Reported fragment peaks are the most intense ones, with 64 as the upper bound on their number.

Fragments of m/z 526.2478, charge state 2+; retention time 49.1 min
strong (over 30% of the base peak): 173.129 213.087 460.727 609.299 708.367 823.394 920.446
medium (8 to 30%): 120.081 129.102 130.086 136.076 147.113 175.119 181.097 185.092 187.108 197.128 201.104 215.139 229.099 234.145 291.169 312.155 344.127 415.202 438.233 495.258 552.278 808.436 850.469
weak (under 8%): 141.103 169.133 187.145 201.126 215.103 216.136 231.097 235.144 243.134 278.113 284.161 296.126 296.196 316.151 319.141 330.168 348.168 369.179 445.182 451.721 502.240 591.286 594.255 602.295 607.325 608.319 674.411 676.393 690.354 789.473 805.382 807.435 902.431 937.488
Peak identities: Imm-F = 120.081, y1-H2O = 129.102, y1-NH3 = 130.086, y1 = 147.113, internal-PD-CO = 185.092, internal-DV-CO = 187.108, a2 = 201.104, internal-PD = 213.087, internal-DV = 215.103, y2-H2O = 216.136, b2 = 229.099, y2 = 234.145, y3 = 291.169, internal-PDV = 312.155, internal-GGGF = 319.141, b3 = 344.127, internal-PDVG = 369.179, y4 = 438.233, y10-H2O++ = 451.721, y10++ = 460.727, y5 = 495.258, y6 = 552.278, y7-H2O = 591.286, y7 = 609.299, y8-H2O = 690.354, y8 = 708.367, y9-H2O = 805.382, y9 = 823.394, y10-H2O = 902.431, y10 = 920.446
Ranking:
1. MPDVGGGFGSK (very strong, 99%)
Calculated monoisotopic mass: 1050.4804 Da
Precursor error: +0.6 ppm
Bonds covered: 10 of 10
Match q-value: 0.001
Order not shown by the fragments: none

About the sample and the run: Sample conditions: organism: Metallosphaera javensis; material: whole cells; treatment: none (host monoculture). The protein sample was treated with trypsin for digestion. Note that the data were acquired on Orbitrap Exploris 480 with HCD fragmentation.